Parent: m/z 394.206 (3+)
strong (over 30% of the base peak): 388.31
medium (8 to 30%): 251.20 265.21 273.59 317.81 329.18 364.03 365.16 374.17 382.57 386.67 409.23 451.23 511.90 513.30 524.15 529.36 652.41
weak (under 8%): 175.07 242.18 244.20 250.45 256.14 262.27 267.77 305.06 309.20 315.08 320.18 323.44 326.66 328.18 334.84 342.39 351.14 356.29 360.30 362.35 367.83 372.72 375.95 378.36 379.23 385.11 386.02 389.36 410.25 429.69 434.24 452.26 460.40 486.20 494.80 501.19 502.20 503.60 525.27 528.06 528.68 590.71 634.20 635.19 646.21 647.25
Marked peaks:
175.07: y1
262.27: y2
409.23: y3
524.15: y4
652.41: y5
326.66: y5 2+
529.36: b2
265.21: b2 2+
329.18: b3 2+
460.40: b5 2+
317.81: y5-H2O 2+
451.23: b5-H2O 2+
388.31: prec-H2O 3+
410.25: y3 isotope
525.27: y4 isotope
Ranked matches:
#1 (+304.21)-SHQDFSR: 0.95
Monoisotopic mass: 1179.5957 Da
Explained intensity: 57%
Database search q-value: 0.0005
From protein: Cytoskeleton-associated protein 4 (CKAP4, Q07065)
Taxon: Homo sapiens

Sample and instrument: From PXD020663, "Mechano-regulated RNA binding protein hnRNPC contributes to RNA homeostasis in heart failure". Material from Homo sapiens was analysed. Proteolytic enzyme: trypsin. Instrument = Orbitrap Fusion Lumos; fragmentation = CID. The fragment scans are low resolution (about ±0.5 m/z).